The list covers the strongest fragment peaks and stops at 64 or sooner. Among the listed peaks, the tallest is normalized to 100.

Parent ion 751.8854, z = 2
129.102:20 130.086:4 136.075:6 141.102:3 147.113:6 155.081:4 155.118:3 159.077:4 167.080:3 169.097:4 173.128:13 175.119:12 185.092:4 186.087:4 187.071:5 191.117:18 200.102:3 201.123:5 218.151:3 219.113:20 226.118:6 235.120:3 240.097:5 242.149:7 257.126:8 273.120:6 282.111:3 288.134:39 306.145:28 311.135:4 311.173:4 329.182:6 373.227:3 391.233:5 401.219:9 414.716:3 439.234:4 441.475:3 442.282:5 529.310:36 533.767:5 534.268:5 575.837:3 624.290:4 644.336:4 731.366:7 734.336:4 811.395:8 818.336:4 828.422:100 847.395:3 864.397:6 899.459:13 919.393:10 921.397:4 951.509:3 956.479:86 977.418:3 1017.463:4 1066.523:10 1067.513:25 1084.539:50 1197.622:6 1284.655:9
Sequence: AFSIQGAPSDSGPLR (99%)
Modifications: none
Elemental formula: C65H103N19O22
Calculated mass: 1501.7525 Da
Error: +2.5 ppm
Intensity explained: 80%
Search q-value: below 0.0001
Precursor neutral mass: 1501.756 Da
Order not fixed by the main ion series: A1-F2, G12-L14
Fragment assignments:
129.102 20 unassigned
130.086 4 unassigned
136.075 6 unassigned
141.102 3 internal AP-CO
147.113 6 unassigned
155.081 4 internal GP
155.118 3 unassigned
159.077 4 unassigned
167.080 3 internal PS-H2O
169.097 4 internal AP
173.128 13 internal SI-CO
175.119 12 y(1)
185.092 4 internal PS
186.087 4 internal QG
187.071 5 unassigned
191.117 18 a(2)
200.102 3 unassigned
201.123 5 internal SI
218.151 3 unassigned
219.113 20 b(2)
226.118 6 internal GAP
235.120 3 unassigned
240.097 5 unassigned
242.149 7 internal IQ
257.126 8 internal QGA
273.120 6 unassigned
282.111 3 unassigned
288.134 39 b(3)-H2O
306.145 28 b(3)
311.135 4 unassigned
311.173 4 internal SIQ-H2O
329.182 6 internal SIQ
373.227 3 unassigned
391.233 5 unassigned
401.219 9 b(4)-H2O
414.716 3 y(8)++
439.234 4 unassigned
441.475 3 unassigned
442.282 5 y(4)
529.310 36 y(5)
533.767 5 y(11)-H2O++
534.268 5 y(11)-H2O++ 13C
575.837 3 unassigned
624.290 4 unassigned
644.336 4 y(6)
731.366 7 y(7)
734.336 4 unassigned
811.395 8 y(8)-NH3
818.336 4 unassigned
828.422 100 y(8)
847.395 3 unassigned
864.397 6 unassigned
899.459 13 y(9)
919.393 10 unassigned
921.397 4 unassigned
951.509 3 unassigned
956.479 86 y(10)
977.418 3 unassigned
1017.463 4 unassigned
1066.523 10 y(11)-H2O
1067.513 25 y(11)-NH3
1084.539 50 y(11)
1197.622 6 y(12)
1284.655 9 y(13)

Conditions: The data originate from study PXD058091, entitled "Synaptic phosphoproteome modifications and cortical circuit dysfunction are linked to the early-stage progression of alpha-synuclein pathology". This one is from Mus musculus. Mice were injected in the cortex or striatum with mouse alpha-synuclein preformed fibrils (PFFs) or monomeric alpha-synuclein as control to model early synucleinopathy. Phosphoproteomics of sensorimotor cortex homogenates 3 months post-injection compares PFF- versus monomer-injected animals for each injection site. Sample details: strain: C57; material: sensorimotor cortex homogenate; treatment: monomeric alpha-synuclein (control); time: 3 months post-injection; extract: phosphopeptide enrichment (PolyMAC). Protease for the digest: trypsin. These are HCD spectra acquired on Orbitrap Fusion Lumos.